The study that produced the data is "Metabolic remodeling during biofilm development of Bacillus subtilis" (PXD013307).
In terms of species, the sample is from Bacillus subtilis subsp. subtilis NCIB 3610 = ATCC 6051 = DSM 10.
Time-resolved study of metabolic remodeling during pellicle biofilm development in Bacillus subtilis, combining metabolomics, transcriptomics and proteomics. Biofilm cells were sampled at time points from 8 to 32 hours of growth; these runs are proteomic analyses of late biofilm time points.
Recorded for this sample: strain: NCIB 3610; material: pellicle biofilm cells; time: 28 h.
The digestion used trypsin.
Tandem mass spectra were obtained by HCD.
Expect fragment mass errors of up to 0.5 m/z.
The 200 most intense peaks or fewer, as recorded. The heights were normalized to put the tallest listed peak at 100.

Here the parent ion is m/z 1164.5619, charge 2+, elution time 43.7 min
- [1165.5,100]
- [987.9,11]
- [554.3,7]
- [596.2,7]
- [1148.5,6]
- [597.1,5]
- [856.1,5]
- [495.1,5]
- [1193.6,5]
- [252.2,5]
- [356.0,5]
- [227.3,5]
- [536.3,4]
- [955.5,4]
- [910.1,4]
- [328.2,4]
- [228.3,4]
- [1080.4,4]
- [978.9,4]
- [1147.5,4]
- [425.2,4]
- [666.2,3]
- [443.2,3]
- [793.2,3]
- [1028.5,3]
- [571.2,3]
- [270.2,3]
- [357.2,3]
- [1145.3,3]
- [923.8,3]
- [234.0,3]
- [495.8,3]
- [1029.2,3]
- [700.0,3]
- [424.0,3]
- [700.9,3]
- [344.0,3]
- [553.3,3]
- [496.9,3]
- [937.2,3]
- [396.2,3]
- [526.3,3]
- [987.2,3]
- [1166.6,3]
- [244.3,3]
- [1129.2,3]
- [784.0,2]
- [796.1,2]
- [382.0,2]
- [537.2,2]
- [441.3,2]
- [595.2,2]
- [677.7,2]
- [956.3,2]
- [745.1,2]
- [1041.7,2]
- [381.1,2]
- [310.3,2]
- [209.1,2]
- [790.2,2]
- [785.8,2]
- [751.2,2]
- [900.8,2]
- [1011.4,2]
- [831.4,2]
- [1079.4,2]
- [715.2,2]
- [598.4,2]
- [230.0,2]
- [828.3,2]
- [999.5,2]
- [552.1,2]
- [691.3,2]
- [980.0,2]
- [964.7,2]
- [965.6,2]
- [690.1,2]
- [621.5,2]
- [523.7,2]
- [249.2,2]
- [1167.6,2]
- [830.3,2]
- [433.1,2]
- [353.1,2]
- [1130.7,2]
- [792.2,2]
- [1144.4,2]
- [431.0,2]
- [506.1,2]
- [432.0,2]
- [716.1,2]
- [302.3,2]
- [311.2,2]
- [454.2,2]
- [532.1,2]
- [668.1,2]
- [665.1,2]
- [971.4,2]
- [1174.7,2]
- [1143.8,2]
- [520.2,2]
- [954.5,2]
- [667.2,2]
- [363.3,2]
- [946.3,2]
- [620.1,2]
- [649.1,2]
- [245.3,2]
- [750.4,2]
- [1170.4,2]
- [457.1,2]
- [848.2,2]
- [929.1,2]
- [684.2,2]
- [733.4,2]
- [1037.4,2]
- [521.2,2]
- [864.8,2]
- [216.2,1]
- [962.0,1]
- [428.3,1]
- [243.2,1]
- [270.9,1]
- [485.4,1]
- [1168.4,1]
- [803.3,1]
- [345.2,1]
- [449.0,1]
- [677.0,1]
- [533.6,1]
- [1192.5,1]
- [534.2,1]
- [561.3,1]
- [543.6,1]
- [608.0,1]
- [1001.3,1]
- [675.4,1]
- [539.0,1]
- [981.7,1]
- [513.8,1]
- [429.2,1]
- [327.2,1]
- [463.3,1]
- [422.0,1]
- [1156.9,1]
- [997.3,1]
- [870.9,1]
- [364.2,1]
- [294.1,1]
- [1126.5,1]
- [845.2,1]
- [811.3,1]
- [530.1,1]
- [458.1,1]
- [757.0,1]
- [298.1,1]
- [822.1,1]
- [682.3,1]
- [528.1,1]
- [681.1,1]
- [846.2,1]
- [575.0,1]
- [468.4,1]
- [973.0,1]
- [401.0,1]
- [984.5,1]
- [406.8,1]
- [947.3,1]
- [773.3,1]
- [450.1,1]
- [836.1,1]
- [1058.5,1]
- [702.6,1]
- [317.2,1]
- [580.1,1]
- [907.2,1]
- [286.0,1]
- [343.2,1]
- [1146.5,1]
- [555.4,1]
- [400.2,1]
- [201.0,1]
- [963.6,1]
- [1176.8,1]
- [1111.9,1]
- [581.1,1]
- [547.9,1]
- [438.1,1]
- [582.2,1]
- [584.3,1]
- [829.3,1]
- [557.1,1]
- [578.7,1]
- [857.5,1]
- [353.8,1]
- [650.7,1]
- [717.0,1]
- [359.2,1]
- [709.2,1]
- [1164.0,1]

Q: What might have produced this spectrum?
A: LIEPTAGNIYIDGDM(ox)ITNM(ox)SK
ID confidence: 99%

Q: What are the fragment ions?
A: b5 at 554.3, y5 at 596.2, y4 at 495.1, b3 at 356.0, b2 at 227.3, b5-H2O at 536.3, a3 at 328.2, y9 at 1028.5, y2 at 234.0, y3 at 381.1, b2-H2O at 209.1, y8 at 971.4, b7 at 682.3, b5 iso1 at 555.4, y6 at 709.2

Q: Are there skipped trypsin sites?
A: No missed sites.

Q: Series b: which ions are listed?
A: b2, b3, b5 and b7.